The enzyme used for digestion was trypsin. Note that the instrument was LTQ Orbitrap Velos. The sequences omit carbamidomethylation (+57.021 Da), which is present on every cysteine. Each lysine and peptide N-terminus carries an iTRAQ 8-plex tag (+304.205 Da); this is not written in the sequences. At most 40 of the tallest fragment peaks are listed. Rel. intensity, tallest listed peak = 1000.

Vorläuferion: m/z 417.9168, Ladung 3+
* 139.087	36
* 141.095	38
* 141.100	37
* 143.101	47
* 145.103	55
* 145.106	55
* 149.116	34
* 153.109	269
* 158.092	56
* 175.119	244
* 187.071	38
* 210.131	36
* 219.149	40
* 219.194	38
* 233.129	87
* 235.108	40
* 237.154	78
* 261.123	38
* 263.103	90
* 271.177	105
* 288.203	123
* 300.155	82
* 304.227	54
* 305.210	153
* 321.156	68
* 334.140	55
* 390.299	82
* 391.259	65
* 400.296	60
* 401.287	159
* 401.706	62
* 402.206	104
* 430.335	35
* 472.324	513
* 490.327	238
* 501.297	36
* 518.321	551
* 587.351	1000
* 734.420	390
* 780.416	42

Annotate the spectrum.
m/z 158.092: y1-NH3
m/z 175.119: y1
m/z 187.071: int. DA
m/z 235.108: int. FD-CO
m/z 263.103: int. FD
m/z 271.177: y2-NH3
m/z 288.203: y2
m/z 300.155: int. DAL
m/z 305.210: intact tag
m/z 334.140: int. FDA
m/z 391.259: a1
m/z 401.287: y3
m/z 472.324: y4
m/z 490.327: a2
m/z 501.297: b2-NH3
m/z 518.321: b2
m/z 587.351: y5
m/z 734.420: y6
m/z 780.416: b4

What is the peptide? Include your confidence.
NVFDALLR - 99%

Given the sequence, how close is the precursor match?
Calc. m/z 417.9169, error -0.3 ppm.